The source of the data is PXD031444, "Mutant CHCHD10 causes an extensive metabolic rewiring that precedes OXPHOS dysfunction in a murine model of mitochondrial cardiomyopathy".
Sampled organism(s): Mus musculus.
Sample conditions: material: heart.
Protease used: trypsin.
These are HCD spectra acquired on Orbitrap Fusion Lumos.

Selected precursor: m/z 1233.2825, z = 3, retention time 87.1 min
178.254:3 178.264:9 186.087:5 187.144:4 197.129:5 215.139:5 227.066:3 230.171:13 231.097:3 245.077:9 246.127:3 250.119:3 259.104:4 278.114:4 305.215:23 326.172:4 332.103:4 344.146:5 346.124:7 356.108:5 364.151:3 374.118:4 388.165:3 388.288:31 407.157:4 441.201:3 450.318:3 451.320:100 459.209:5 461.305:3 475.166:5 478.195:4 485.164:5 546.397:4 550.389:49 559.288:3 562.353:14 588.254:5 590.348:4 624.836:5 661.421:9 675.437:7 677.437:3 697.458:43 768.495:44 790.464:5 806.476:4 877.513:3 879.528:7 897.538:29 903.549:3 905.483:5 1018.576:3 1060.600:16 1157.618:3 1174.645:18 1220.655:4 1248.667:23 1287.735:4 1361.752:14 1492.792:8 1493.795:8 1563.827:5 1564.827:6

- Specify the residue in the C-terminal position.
  Residue: lysine (K).

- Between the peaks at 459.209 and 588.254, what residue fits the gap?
  The interval measures 129.045 and matches glutamate (E), residue mass 129.043.

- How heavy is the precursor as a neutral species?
  Take the m/z, subtract 1.00728, multiply what remains by 3, and you get 3696.826 Da.

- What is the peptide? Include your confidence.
  LTEDEVEK(+304.21)LMAGQEDSNGC(+57.02)INYEAFVK(+304.21)
Match probability: 99%
Also possible: none

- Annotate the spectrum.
    186.087 int GQ
  187.144 a2
  197.129 b2-H2O
  215.139 b2
  227.066 int ED-H2O
  231.097 int TE
  245.077 int ED
  250.119 int NY-CO
  259.104 int SNG
  278.114 int NY
  305.215 tag ion
  326.172 b3-H2O
  332.103 int NGC(+57.02)
  344.146 int DEV
  346.124 int TED
  356.108 int EDE-H2O
  364.151 int YEA
  374.118 int EDE
  388.165 int C(+57.02)IN
  407.157 int NYE
  441.201 b4-H2O
  451.320 y1
  459.209 b4
  475.166 int TEDE
  478.195 int NYEA
  546.397 int K(+304.21)L
  550.389 y2
  562.353 int EK(+304.21)
  588.254 b5
  624.836 b8++
  661.421 int VEK(+304.21)
  675.437 int EK(+304.21)L
  677.437 int K(+304.21)LM
  697.458 y3
  768.495 y4
  790.464 int EVEK(+304.21)
  806.476 int EK(+304.21)LM
  879.528 y5-H2O
  897.538 y5
  1060.600 y6
  1157.618 y7-NH3
  1174.645 y7
  1248.667 b8
  1287.735 y8
  1361.752 b9
  1492.792 b10
  1493.795 b10 iso1
  1563.827 b11
  1564.827 b11 iso1

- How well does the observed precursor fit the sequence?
  Against the calculated m/z of 1233.2789, the error is +2.9 ppm.

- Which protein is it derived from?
  Myosin light chain 3 (Myl3, P09542), residues 173 to 199.

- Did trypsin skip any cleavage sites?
  Missed cleavage count: 1; located after K8.

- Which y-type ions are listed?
  y1, y2, y3, y4, y5, y6, y7 and y8.